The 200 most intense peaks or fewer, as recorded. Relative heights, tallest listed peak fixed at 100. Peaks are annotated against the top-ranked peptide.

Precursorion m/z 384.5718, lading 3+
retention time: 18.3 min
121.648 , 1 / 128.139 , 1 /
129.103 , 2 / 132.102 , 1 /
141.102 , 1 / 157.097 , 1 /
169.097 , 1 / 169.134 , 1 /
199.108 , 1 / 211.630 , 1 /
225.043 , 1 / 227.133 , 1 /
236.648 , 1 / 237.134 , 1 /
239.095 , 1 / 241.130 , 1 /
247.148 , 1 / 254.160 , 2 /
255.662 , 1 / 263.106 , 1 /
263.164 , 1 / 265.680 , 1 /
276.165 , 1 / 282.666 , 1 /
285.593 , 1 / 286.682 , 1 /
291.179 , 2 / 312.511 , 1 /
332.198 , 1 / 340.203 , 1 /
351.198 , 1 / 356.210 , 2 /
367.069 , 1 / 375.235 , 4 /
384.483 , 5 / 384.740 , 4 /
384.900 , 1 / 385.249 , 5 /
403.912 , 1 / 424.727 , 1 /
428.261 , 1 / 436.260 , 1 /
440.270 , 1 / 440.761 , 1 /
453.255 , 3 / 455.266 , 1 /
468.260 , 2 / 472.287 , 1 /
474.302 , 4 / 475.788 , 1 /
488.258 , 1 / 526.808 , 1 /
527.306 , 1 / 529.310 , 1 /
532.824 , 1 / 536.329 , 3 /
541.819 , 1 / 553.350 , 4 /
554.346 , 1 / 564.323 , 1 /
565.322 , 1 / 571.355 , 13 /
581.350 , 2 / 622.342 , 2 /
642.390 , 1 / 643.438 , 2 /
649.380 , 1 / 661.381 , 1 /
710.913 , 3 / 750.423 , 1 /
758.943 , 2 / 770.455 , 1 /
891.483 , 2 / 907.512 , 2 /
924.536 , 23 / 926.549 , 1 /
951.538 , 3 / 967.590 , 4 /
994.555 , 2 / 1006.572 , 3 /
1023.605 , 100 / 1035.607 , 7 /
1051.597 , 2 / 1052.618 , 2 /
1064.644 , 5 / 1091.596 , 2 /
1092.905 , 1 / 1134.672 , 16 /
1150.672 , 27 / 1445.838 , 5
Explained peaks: y(9) = 1023.605 | y(5) = 571.355 | y(5)-18 = 553.350 | y(4) = 474.302 | y(3) = 375.235 | y(9)-17 = 1006.572 | internal PRQA = 453.255 | b(5) = 581.350 | b(5)^2+ = 291.179 | internal PR = 254.160 | b(5)-17^2+ = 282.666 | y(8) = 926.549 | b(6)-17 = 661.381 | b(5)-17 = 564.323 | y(7) = 770.455 | y(6) = 642.390 | internal AP-28 = 141.102 | y(8)-17^2+ = 455.266 | b(4)-17^2+ = 247.148 | internal PRQAPV = 649.380 | internal AP = 169.097 | b(4)^2+ = 255.662 | b(5)-17 iso1 = 565.322
Possible sequences: {"KPRQAPVTRV": "firm"}
Modifications: none
Formula: C50H90N18O13
Calculated mass: 1150.6935 Da
Mass error: +0.1 ppm
Cleavages seen: 7 of 9
From protein: Probable ATP-dependent RNA helicase DDX27 (DDX27, Q96GQ7)
Protein positions: 252-261
Observed mass: 1150.694 Da

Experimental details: Organism of origin: Homo sapiens. Sample details: strain: C1R.B*07:02; material: B-lymphoblastoid cells; genotype: transfected with HLA-B*07:02; treatment: uninfected; extract: HLA class I peptides immunopurified with W6/32 antibody; fraction: pool 7. Digestion enzyme: none used. Instrument: Q Exactive.